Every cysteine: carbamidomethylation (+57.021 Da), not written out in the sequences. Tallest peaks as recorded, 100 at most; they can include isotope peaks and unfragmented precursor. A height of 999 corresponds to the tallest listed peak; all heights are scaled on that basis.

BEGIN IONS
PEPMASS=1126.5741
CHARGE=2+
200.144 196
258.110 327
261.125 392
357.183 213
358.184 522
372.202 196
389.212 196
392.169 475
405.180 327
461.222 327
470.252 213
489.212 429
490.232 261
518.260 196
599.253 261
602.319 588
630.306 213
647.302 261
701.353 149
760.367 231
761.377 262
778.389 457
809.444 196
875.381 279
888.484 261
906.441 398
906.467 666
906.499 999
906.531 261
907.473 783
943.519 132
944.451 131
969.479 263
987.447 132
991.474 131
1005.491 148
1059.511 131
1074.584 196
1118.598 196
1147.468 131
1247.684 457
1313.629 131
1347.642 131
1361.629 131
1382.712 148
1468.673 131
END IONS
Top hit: ELFQEMNIELVPPYMIASK (0.60)
Observed mass: 2251.134 Da
Ions assigned:
mz,ion
906.467,y8+
1247.684,y11+
518.260,b4+
647.302,b5+
1005.491,b8+
987.447,b8-H2O+

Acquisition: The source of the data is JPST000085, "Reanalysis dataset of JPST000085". The origin of the sample is Homo sapiens. Recorded for this sample: strain: 585A1 induced pluripotent stem cell line; material: cells. Digestion protease: trypsin. The peptides were measured on TripleTOF 5600.